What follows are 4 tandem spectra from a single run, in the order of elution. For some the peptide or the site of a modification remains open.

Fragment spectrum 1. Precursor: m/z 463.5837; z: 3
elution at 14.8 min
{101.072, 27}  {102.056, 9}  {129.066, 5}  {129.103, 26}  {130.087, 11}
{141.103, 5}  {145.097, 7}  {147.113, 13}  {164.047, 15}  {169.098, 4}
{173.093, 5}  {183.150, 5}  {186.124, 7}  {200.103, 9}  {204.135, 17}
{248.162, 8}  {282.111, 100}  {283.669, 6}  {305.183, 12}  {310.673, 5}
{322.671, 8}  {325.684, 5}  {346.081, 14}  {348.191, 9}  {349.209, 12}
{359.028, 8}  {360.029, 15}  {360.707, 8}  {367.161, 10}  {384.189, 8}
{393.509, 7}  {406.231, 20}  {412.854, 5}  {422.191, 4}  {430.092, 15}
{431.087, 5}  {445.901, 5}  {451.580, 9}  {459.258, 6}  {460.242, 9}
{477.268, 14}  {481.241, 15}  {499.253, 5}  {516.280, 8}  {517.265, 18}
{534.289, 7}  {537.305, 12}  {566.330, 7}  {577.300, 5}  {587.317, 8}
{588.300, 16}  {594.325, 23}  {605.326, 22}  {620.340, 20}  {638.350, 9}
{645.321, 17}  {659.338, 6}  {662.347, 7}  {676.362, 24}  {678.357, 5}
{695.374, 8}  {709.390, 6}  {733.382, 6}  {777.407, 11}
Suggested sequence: (cam)-ESKPLTAQQTTK
Probability: 50%
Alternatives: ESK(cam)PLTAQQTTK (15%); E(cam)SKPLTAQQTTK (10%)
Peaks accounted for (top candidate): 101.072 is imm Q, 102.056 is imm E, 129.103 is y1-H2O, 130.087 is y1-NH3, 147.113 is y1, 248.162 is y2, 348.191 is b6-H2O++, 349.209 is y3, 384.189 is b3-H2O, 459.258 is y4-H2O, 460.242 is y4-NH3, 477.268 is y4, 481.241 is b4-H2O, 499.253 is b4, 587.317 is y5-H2O, 588.300 is y5-NH3, 594.325 is b5-H2O, 605.326 is y5, 659.338 is y6-NH3, 676.362 is y6, 695.374 is b6-H2O, 777.407 is y7

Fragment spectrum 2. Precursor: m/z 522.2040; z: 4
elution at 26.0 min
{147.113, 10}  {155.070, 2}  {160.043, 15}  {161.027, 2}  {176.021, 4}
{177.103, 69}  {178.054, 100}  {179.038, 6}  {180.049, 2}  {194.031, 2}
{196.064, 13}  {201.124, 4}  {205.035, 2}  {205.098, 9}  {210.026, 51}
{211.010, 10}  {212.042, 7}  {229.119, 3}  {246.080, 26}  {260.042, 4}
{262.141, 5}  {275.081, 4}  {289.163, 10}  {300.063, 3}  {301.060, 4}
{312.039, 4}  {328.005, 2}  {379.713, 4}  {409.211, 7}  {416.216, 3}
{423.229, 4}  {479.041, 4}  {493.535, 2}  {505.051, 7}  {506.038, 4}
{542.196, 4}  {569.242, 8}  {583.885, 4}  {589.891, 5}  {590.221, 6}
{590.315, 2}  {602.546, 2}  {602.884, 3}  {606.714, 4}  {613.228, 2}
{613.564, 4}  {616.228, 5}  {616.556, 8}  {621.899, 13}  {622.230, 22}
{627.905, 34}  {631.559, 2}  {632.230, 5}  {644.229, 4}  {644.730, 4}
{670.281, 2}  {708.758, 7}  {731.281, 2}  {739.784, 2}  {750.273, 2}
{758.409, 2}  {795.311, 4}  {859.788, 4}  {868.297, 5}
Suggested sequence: GFNC(cam)ESKPEAEETC(cam)FDK and a calcium ion in place of two protons (+37.947 Da), position not fixed by the fragments
Probability: 90%
Source protein: Fibronectin (FN1, P02751); Location: 84-100; Organism: Homo sapiens
Peaks accounted for: 147.113 is y1, 177.103 is a2, 205.098 is b2, 262.141 is y2, 409.211 is y3, 493.535 is y12+++, 569.242 is y4, 589.891 is y14+++, 590.221 is y14+++ isotope, 627.905 is y15+++, 632.230 is y10++, 644.229 is b11++, 644.730 is b11++ isotope, 670.281 is y5, 708.758 is b12++, 731.281 is y12-NH3++, 739.784 is y12++, 750.273 is b13-H2O++, 795.311 is y13-H2O++

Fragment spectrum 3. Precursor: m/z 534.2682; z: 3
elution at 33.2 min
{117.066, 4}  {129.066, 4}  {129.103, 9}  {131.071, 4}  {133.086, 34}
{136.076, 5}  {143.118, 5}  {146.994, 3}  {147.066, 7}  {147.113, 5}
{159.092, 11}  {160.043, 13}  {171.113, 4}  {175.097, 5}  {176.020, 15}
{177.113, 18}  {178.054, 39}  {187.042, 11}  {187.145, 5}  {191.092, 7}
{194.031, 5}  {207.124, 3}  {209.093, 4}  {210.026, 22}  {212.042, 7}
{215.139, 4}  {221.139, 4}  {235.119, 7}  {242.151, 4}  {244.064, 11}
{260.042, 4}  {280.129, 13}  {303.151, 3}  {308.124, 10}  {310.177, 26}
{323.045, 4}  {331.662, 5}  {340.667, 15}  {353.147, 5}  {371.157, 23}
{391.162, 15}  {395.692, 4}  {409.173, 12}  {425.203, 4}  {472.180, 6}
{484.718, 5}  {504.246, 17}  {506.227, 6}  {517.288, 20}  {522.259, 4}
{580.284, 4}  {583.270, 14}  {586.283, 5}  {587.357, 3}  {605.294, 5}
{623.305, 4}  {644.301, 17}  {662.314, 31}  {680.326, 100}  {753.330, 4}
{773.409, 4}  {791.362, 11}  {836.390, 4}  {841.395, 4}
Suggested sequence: (cam)-SYTITGLQPGTDYK
Probability: 70%
Peaks accounted for: 117.066 is a1, 129.103 is y1-H2O, 136.076 is imm Y, 143.118 is internal-GL-CO, 147.113 is y1, 171.113 is internal-GL, 187.145 is internal-TI-CO, 215.139 is internal-TI, 242.151 is internal-LQ, 280.129 is a2, 308.124 is b2, 310.177 is y2, 331.662 is y6-H2O++, 340.667 is y6++, 371.157 is internal-PGTD, 391.162 is b3-H2O, 395.692 is y7-H2O++, 409.173 is b3, 425.203 is y3, 504.246 is b4-H2O, 522.259 is b4, 583.270 is y5, 605.294 is b5-H2O, 623.305 is b5, 662.314 is b6-H2O, 680.326 is b6, 791.362 is y7-NH3

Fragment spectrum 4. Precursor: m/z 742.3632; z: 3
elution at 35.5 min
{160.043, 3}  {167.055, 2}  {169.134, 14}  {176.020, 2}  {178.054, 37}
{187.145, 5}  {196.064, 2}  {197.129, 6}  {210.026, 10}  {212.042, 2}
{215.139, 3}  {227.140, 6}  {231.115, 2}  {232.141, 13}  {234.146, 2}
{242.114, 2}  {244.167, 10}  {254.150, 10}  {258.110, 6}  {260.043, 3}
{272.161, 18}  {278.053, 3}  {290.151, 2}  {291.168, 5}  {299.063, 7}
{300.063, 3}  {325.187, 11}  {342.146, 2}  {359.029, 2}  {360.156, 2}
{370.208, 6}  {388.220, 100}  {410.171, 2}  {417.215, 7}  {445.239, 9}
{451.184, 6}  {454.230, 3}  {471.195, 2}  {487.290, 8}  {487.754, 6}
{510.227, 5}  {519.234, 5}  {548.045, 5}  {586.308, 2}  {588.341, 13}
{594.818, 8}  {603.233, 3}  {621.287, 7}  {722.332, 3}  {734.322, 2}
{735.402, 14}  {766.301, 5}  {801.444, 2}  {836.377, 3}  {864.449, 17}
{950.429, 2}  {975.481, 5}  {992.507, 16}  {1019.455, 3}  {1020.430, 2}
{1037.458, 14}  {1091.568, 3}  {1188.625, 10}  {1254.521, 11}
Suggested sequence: (cam)-ITYGETGGNSPVQEFTVPGSK
Probability: 70%
Peaks accounted for: 169.134 is internal-PV-CO, 197.129 is internal-PV, 234.146 is y2, 242.114 is internal-PGS, 244.167 is a2, 254.150 is b2-H2O, 258.110 is internal-QE, 272.161 is b2, 291.168 is y3, 325.187 is internal-PVQ, 370.208 is y4-H2O, 388.220 is y4, 417.215 is b3-H2O, 451.184 is internal-TYGE, 454.230 is internal-PVQE, 487.290 is y5, 487.754 is y9-H2O++, 586.308 is y11-NH3++, 588.341 is y6, 594.818 is y11++, 621.287 is b5, 722.332 is b6, 735.402 is y7, 836.377 is b8, 864.449 is y8, 950.429 is b9, 975.481 is y9-NH3, 992.507 is y9, 1019.455 is b10-H2O, 1020.430 is b10-NH3, 1037.458 is b10, 1091.568 is y10, 1188.625 is y11

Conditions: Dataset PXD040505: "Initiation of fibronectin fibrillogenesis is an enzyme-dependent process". Taxonomy: Homo sapiens. Digestion: trypsin. Fragment ions were generated by HCD.